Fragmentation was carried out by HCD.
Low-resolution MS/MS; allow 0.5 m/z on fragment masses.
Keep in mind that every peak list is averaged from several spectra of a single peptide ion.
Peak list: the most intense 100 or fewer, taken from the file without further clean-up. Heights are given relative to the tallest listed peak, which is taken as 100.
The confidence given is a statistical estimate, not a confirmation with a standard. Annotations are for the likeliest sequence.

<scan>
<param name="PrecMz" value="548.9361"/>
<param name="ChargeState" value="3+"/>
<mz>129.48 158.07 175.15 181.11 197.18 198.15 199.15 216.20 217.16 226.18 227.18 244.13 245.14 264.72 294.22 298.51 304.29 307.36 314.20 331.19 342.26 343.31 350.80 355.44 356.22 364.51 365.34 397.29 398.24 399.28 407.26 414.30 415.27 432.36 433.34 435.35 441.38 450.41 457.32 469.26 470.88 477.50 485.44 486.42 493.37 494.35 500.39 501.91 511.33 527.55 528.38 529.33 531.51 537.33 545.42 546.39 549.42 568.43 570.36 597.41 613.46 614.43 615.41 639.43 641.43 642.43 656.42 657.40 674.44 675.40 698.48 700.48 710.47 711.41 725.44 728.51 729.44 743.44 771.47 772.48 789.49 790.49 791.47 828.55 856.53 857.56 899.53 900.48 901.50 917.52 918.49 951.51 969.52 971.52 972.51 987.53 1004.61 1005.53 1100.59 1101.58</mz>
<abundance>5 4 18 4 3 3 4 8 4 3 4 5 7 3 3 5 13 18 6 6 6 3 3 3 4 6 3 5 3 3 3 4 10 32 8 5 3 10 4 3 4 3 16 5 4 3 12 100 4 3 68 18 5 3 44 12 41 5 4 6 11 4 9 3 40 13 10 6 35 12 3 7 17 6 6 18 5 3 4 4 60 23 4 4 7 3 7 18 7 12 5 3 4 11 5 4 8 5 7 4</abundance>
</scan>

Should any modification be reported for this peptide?
None to report.

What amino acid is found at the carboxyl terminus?
It is arginine (R).

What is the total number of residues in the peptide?
14 residues long.

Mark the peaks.
y1 = 175.15 | y2 = 304.29 | y3 = 432.36 | y4 = 545.42 | y5 = 674.44 | y6 = 789.49 | y7 = 917.52 | y8 = 1004.61 | b3 = 342.26 | b4 = 399.28 | b5 = 528.38 | b6 = 641.43 | b7 = 728.51 | b8 = 856.53 | b9 = 971.52 | b10 = 1100.59 | y3-H2O = 414.30 | y3-NH3 = 415.27 | y5-H2O = 656.42 | y6-H2O = 771.47 | y6-NH3 = 772.48 | y7-NH3 = 900.48 | y7-H2O^2+ = 450.41 | b5-NH3 = 511.33 | b7-H2O = 710.47 | a5 = 500.39 | a6 = 613.46 | y3 iso1 = 433.34 | b5 iso1 = 529.33 | y4 iso1 = 546.39 | b6 iso1 = 642.43 | y5 iso1 = 675.40 | b7 iso1 = 729.44 | y6 iso1 = 790.49 | b8 iso1 = 857.56 | y7-NH3 iso1 = 901.50 | y7 iso1 = 918.49 | b9 iso1 = 972.51 | y8 iso1 = 1005.53 | b10 iso1 = 1101.58

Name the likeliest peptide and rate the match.
ANRGEISQDELQER (prob. 99%)

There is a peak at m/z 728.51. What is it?
At m/z 728.51: b7, corresponding to the first 7 residues (ANRGEIS), charge 1+.

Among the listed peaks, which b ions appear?
b3, b4, b5, b6, b7, b8, b9 and b10.